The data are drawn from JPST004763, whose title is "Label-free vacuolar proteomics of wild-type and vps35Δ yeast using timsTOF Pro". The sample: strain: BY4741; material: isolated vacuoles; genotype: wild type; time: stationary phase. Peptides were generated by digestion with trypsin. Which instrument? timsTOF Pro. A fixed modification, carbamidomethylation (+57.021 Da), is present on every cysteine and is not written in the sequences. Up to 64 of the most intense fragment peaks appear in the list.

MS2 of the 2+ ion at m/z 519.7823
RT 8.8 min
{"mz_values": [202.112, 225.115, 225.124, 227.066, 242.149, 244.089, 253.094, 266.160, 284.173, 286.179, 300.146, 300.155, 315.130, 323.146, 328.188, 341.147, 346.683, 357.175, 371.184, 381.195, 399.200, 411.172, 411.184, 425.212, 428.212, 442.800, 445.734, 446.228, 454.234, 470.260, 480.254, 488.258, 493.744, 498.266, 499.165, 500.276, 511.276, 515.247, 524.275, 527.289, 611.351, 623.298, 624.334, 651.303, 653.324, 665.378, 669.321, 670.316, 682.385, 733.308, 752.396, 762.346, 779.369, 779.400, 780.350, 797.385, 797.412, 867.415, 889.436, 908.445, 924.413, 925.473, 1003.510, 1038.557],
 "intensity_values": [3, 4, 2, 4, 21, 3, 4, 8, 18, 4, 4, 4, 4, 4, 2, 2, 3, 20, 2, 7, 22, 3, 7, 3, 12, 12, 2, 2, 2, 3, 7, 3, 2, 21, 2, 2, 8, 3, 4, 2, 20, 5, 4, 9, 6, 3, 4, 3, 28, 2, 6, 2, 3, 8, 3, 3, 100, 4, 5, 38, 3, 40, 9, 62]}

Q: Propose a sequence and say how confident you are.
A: LQDAIVDHK - 0.99

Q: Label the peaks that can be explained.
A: 284.17 (y2 +HK), 399.20 (y3 +D), 498.27 (y4 +V), 611.35 (y5 +I), 682.39 (y6 +A), 797.41 (y7 +D), 925.47 (y8 +Q), 242.15 (b2 +LQ), 357.18 (b3 +D), 428.21 (b4 +A), 266.16 (y2-H2O), 480.25 (y4-H2O), 779.40 (y7-H2O), 908.45 (y8-NH3), 454.23 (y8-H2O 2+), 225.12 (b2-NH3), 411.18 (b4-NH3), 524.28 (b5-NH3), 1038.56 (precursor), 253.09 (internal DH), 300.16 (internal DAI), 315.13 (internal QDA), 328.19 (internal IVD)
Looks chimeric with: NGDVEVYSR [z=2] - 425.21 (y3), 653.32 (y5), 752.40 (y6), 867.42 (y7)